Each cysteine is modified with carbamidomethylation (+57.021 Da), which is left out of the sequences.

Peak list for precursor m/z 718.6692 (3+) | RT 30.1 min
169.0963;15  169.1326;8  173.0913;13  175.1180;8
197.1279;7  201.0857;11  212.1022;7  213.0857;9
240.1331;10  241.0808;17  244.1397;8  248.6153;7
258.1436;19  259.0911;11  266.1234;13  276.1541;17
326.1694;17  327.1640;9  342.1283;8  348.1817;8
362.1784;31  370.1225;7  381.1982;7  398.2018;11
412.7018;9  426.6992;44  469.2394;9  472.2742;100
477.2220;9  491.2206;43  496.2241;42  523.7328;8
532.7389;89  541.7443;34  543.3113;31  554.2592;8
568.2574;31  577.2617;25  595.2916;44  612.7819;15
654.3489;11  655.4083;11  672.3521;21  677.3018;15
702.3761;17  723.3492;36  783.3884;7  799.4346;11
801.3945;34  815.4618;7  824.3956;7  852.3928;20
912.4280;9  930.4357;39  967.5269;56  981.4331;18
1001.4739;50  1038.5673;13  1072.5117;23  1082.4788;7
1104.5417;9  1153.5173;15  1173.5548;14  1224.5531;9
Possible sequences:
#1 SRHDVQEETAAEEEAPVEK | confident, 99%
Modified residues: none
Molecular formula: C88H140N26O37
Monoisotopic mass: 2152.9873 Da
Precursor error: -0.7 ppm
Share of listed intensity explained: 80%
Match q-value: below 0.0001
Source protein: Trichohyalin-like (LOC115580185, A0A671TIU8)
Protein's organism: Sparus aurata
Precursor neutral mass: 2152.986 Da
Order not shown by the fragments: S1-R2, P16-V17, E18-K19
Annotated peaks:
m/z 169.0963: internal AP
m/z 169.1326: internal PV-CO
m/z 173.0913: internal TA
m/z 197.1279: internal PV
m/z 201.0857: internal AE
m/z 241.0808: internal EE-H2O
m/z 244.1397: b2
m/z 248.6153: b4^2+
m/z 258.1436: y2-H2O
m/z 259.0911: internal EE
m/z 276.1541: y2
m/z 326.1694: internal PVE
m/z 362.1784: b6^2+
m/z 381.1982: b3
m/z 426.6992: b7^2+
m/z 472.2742: y4
m/z 491.2206: b8^2+
m/z 496.2241: b4
m/z 532.7389: b9-H2O^2+
m/z 541.7443: b9^2+
m/z 543.3113: y5
m/z 568.2574: b10-H2O^2+
m/z 577.2617: b10^2+
m/z 595.2916: b5
m/z 612.7819: b11^2+
m/z 654.3489: y6-H2O
m/z 672.3521: y6
m/z 677.3018: b12^2+
m/z 723.3492: b6
m/z 783.3884: y7-H2O
m/z 801.3945: y7
m/z 824.3956: a7
m/z 852.3928: b7
m/z 912.4280: y8-H2O
m/z 930.4357: y8
m/z 981.4331: b8
m/z 1001.4739: y9
m/z 1072.5117: y10
m/z 1082.4788: b9
m/z 1153.5173: b10
m/z 1173.5548: y11
m/z 1224.5531: b11

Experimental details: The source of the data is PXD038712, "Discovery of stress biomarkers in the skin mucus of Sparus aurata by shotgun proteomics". Sample from Sparus aurata. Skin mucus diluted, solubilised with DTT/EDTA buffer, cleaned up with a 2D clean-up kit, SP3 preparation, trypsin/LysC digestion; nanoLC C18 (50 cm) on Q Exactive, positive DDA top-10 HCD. Experimental condition: material: skin mucus; treatment: hypoxia. Protein cleavage by trypsin. The instrument in this experiment was Q Exactive.